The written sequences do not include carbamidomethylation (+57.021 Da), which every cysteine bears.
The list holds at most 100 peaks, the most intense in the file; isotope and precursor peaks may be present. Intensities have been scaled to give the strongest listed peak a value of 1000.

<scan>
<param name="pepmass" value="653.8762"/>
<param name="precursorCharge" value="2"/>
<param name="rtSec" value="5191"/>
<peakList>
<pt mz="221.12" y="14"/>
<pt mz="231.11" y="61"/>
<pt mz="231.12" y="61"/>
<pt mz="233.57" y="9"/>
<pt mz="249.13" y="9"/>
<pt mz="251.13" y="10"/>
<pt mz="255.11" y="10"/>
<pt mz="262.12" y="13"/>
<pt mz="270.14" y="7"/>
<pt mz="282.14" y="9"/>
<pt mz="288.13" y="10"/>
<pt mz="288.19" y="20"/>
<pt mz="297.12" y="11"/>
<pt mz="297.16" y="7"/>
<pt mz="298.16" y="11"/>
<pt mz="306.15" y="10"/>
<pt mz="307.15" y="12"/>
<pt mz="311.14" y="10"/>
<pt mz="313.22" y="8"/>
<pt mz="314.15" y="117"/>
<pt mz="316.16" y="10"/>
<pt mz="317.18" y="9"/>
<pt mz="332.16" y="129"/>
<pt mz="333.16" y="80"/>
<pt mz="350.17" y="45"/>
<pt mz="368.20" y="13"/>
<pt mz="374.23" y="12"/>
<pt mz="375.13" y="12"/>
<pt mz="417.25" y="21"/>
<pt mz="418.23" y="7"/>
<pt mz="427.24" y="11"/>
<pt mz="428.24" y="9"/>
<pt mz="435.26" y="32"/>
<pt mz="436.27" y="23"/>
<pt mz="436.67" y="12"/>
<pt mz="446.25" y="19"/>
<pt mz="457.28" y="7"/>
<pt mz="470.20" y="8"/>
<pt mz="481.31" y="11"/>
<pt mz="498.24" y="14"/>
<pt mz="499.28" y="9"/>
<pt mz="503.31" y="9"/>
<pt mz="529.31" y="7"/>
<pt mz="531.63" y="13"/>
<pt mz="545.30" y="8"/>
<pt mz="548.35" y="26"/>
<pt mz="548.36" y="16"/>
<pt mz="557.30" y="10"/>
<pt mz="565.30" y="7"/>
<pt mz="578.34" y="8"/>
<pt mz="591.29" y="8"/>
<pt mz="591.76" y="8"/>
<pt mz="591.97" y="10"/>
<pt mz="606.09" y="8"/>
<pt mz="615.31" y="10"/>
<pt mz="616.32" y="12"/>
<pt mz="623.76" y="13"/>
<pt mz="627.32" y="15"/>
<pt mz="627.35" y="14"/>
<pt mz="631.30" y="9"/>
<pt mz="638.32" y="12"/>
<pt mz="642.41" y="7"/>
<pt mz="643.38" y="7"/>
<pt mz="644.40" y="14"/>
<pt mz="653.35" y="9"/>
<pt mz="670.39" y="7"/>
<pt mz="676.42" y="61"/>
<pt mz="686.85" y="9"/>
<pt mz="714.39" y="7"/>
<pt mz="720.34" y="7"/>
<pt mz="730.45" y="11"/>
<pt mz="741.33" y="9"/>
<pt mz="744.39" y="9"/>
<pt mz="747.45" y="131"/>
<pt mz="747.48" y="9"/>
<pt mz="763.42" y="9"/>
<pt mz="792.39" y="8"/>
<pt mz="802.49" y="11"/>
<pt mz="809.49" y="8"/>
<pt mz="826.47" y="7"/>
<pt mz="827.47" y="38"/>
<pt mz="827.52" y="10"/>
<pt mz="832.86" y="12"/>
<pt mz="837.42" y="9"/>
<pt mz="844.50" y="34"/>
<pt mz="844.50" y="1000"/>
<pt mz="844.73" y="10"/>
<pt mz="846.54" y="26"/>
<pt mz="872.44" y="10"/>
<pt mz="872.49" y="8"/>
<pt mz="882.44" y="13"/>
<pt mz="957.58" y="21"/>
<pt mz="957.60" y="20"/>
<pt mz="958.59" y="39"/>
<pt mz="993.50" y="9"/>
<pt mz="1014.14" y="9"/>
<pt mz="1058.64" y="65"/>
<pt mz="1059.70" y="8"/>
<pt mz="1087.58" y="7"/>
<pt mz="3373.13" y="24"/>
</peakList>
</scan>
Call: FTTIPAQLFIR [confident]
Modifications: none
Calculated mass: 1305.7445 Da
Precursor mass error: -5.1 ppm
Intensity explained: 58%
Cleavages seen: 7 of 10
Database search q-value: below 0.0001
Observed mass: 1305.738 Da
Residues whose order the peaks leave open: F1-T2, F9-R11
Ions assigned:
231.11  b2-H2O
249.13  b2
297.16  PAQ internal
332.16  b3-H2O
350.17  b3
374.23  y6(2+)
548.36  y4
670.39  PAQLFI internal
676.42  y5
747.45  y6
827.47  y7-NH3
844.50  a8
844.50  y7
872.49  b8
957.58  y8
1058.64  y9

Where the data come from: Sample origin: Schizosaccharomyces pombe 927. Conditions of this sample: material: mitochondria; extract: anti-cMyc immunoprecipitate. Enzyme: trypsin. Spectrometer: timsTOF Pro.